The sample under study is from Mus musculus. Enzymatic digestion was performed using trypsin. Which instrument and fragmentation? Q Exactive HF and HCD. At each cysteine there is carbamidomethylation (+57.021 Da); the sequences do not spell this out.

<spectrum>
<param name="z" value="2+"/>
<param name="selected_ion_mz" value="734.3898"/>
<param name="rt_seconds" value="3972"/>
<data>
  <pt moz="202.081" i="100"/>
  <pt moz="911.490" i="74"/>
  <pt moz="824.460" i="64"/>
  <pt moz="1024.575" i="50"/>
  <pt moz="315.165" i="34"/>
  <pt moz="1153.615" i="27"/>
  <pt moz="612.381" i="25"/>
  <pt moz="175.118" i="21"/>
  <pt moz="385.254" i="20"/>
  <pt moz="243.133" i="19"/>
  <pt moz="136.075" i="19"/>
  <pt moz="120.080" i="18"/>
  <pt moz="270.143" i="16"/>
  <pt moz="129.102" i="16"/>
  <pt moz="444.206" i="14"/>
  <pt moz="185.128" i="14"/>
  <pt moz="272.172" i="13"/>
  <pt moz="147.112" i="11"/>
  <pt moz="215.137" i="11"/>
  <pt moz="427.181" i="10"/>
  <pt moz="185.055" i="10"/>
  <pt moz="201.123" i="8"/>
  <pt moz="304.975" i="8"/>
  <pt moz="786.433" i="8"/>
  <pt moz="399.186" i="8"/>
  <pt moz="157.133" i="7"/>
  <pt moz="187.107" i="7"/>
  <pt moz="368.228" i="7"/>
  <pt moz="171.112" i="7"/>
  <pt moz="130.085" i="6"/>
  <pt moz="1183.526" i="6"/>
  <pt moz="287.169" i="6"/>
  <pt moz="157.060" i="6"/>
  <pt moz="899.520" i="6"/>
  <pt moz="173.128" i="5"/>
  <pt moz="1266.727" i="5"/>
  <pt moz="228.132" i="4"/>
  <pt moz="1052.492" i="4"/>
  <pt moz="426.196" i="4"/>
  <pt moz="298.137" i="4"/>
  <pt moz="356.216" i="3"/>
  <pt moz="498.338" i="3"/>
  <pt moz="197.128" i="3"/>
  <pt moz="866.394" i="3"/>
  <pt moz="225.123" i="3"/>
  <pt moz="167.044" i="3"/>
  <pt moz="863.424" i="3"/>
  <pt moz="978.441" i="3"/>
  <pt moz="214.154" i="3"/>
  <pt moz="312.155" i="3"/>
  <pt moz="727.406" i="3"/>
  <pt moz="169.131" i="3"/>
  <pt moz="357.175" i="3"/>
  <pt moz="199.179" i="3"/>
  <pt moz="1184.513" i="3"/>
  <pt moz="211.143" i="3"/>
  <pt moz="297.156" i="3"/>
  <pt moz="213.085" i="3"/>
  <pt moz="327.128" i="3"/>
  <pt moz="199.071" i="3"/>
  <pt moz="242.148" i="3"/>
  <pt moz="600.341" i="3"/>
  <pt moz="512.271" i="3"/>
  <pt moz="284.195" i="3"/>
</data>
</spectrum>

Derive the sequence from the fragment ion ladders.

Precursor record: m/z 734.3898 | charge 2+ | neutral mass 1466.765 Da.

y series, C-terminal residue first, counted from water plus a proton (19.018):
y1 175.118: +156.100 = R
y3 385.254: +210.136 = a gap, perhaps L/I + P
y4 498.338: +113.084 = L/I
y5 612.381: +114.043 = N
y6 727.406: +115.025 = D
y7 824.460: +97.054 = P
y8 911.490: +87.030 = S
y9 1024.575: +113.085 = L/I
y10 1153.615: +129.040 = E
The whole peptide (MH+) lies 314.16 above the last y ion, matching a gap, perhaps K + W, or Q + W

The b series goes from the N-terminus, and its starting value is a proton (1.007):
b2 202.081: +201.074 = a gap, perhaps N + S
b3 315.165: +113.084 = L/I
b4 444.206: +129.041 = E

These steps get as far as (201.074 Da)LELSPDNL(210.136 Da)R, leaving the gaps open. L = Leu or Ile.

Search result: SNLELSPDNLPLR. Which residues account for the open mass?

SN accounts for the 201.074 gap (calc. 201.075).
PL accounts for the 210.136 gap (calc. 210.137).
Total: 1466.773 Da calculated, 1466.765 Da from the precursor.

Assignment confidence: very high
Fragment matches: 202.08: b2; 911.49: y8; 824.46: y7; 1024.58: y9; 315.17: b3; 1153.62: y10; 612.38: y5; 175.12: y1; 385.25: y3; 243.13: internal LE; 444.21: b4; 215.14: internal LE-CO; 427.18: b4-NH3; 185.06: b2-NH3; 201.12: internal LS; 368.23: y3-NH3; 287.17: a3; 173.13: internal LS-CO; 228.13: internal NL; 426.20: b4-H2O; 298.14: b3-NH3; 356.22: internal LEL; 498.34: y4; 225.12: internal LE-H2O; 727.41: y6; 357.18: internal NLE; 211.14: internal LP; 297.16: b3-H2O; 213.09: internal PD; 327.13: internal PDN